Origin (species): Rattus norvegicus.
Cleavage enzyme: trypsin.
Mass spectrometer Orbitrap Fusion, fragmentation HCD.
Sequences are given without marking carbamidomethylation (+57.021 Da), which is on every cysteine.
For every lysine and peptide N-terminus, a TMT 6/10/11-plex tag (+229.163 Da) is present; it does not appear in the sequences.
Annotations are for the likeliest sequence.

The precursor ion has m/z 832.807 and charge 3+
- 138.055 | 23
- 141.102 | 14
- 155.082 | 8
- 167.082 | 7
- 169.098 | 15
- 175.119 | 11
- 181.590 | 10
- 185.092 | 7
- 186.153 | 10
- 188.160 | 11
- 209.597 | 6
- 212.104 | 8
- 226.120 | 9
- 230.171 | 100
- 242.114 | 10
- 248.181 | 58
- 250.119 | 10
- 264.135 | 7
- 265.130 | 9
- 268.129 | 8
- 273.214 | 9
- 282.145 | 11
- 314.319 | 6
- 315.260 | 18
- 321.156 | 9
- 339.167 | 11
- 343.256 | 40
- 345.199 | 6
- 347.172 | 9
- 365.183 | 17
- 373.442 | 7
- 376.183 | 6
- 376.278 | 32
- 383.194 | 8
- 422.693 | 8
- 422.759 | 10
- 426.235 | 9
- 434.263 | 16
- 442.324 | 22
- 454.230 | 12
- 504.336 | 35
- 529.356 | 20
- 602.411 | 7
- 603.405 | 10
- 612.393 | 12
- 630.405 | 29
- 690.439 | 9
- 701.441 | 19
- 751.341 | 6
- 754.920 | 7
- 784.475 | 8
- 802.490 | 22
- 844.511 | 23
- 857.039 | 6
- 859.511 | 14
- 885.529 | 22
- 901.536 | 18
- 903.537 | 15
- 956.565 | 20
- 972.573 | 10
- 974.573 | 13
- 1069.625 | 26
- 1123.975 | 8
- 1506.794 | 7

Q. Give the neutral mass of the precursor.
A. 2495.399 Da, the result of (m/z minus 1.00728) times 3.

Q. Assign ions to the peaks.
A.
- tag ion, 230.171
- b1, 343.256
- y2, 504.336
- y1, 376.278
- b4, 630.405
- y9, 1069.625
- y6, 844.511
- b7-H2O, 885.529
- b6, 802.490
- b2, 442.324
- b8-H2O, 956.565
- b3, 529.356
- b5, 701.441
- a1, 315.260
- y7, 901.536
- AP internal, 169.098
- b7, 903.537
- AP-CO internal, 141.102
- b8, 974.573
- b4-H2O, 612.393
- PPSTA internal, 454.230
- PPS internal, 282.145
- PGS internal, 242.114
- y3, 603.405
- y8, 972.573
- y6++, 422.759
- PAG internal, 226.120
- y4, 690.439
- PPST internal, 383.194
- b6-H2O, 784.475
- GPG internal, 212.104
- GP internal, 155.082
- PPS-H2O internal, 264.135
- PS-H2O internal, 167.082
- PS internal, 185.092
- a4, 602.411

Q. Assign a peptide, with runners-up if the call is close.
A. LVSTATTAPPSTAPAGPGSVQK
Assignment confidence: firm, 99%